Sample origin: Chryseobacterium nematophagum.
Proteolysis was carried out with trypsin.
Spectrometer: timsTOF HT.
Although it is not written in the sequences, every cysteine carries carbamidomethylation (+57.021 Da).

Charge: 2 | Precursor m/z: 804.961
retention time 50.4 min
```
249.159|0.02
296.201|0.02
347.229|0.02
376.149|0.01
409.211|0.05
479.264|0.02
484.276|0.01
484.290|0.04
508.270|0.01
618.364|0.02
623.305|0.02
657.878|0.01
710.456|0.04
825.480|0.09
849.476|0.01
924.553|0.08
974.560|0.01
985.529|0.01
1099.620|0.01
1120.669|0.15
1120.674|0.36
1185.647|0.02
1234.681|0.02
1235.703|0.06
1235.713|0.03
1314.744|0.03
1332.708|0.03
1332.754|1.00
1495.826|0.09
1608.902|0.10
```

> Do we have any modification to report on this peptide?
Yes. To report: deamidation on N4.

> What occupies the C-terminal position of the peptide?
It is lysine (K).

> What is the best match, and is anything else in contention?
LYPN[Deamidated]PVVDILHISK, high, 99%

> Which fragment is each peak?
249.16: a2; 347.23: y3; 376.15: int YPN[Deamidated]; 409.21: int PN[Deamidated]PV; 479.26: int DILH; 484.29: y4; 623.31: int PN[Deamidated]PVVD; 657.88: y12-H2O²⁺; 710.46: y6; 825.48: y7; 924.55: y8; 1120.67: y10; 1235.70: y11; 1314.74: y12-H2O; 1332.75: y12; 1495.83: y13; 1608.90: parent

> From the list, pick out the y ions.
y3, y4, y6, y7, y8, y10, y11, y12 and y13.